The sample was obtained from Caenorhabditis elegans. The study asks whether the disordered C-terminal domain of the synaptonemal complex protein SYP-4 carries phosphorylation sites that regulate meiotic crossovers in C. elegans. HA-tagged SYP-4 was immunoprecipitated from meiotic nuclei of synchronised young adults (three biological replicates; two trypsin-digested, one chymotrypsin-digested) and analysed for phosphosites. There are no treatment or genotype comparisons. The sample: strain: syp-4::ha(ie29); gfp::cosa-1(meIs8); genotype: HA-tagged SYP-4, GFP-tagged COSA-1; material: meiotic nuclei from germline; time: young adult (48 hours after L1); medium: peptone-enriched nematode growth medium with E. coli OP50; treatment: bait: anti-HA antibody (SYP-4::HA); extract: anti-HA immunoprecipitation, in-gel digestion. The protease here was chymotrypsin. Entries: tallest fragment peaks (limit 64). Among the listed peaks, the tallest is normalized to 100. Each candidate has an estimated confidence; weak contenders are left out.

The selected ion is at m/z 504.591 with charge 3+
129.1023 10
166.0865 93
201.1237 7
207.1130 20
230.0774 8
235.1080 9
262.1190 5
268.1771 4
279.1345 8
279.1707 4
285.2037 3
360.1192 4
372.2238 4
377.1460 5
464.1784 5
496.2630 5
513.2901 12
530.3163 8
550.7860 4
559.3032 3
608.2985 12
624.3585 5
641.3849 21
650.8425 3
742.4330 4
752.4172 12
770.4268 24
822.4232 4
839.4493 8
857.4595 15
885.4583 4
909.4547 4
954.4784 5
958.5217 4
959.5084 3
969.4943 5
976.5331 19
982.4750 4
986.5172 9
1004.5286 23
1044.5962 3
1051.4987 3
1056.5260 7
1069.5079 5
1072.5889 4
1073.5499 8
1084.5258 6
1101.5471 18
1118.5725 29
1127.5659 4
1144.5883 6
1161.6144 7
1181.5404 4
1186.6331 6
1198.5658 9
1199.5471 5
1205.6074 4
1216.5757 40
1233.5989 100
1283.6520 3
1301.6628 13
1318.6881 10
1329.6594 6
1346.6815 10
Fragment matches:
166.0865,y_1
279.1707,y_2
285.2037,b_2
513.2901,b_4
641.3849,b_5
770.4268,b_6
857.4595,b_7
1004.5286,b_8
1118.5725,b_9
1233.5989,b_10
1346.6815,b_11
268.1771,b_2-NH3
496.2630,b_4-NH3
624.3585,b_5-NH3
752.4172,b_6-H2O
839.4493,b_7-H2O
986.5172,b_8-H2O
1101.5471,b_9-NH3
550.7860,b_9-H2O(2+)
1216.5757,b_10-NH3
608.2985,b_10-H2O(2+)
1329.6594,b_11-NH3
742.4330,a_6
976.5331,a_8
1205.6074,a_10
1318.6881,a_11
207.1130,internal SF-CO
230.0774,internal ND
235.1080,internal SF
262.1190,internal FN
377.1460,internal FND
464.1784,internal SFND
Ranking: {"KRNNKESFNDLF": "high"}
Modifications: none; Bonds covered: 9 of 11; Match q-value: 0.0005; Protein match: Probable rRNA-processing protein EBP2 homolog (C18A3.3, Q09958); Residues: 304-315; Species: Caenorhabditis elegans; Precursor neutral mass: 1510.751 Da; Order not shown by the fragments: K1-R2